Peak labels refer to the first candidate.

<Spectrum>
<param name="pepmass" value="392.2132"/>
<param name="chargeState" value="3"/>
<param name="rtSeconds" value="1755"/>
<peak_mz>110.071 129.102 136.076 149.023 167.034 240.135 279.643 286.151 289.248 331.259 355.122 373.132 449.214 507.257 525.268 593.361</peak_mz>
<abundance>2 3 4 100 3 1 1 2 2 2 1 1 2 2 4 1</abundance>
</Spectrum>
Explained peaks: 136.08 is imm Y | 110.07 is imm H | 449.21 is b3 | 286.15 is b2
What it could be:
1. REYHTEKLV, highly likely
Formula: C52H83N15O16
Theoretical neutral mass: 1173.6142 Da
Precursor mass error: +3.0 ppm
Matched intensity: 7%
Backbone bonds with an ion: 2 of 8
Protein match: Fibrinogen alpha chain (FGA, P02671)
Residues: 426-434
Residues whose order the peaks leave open: R1-E2, H4-V9

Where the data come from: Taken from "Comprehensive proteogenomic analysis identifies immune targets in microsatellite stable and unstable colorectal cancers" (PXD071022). The biological material was derived from Homo sapiens. Sample details: material: primary tumor tissue (large intestine); clinical group: mucinous adenocarcinoma; extract: HLA class I peptides (W6/32 immunoprecipitation). The experiment did not involve protease digestion of the sample. MS instrument: Orbitrap Ascend.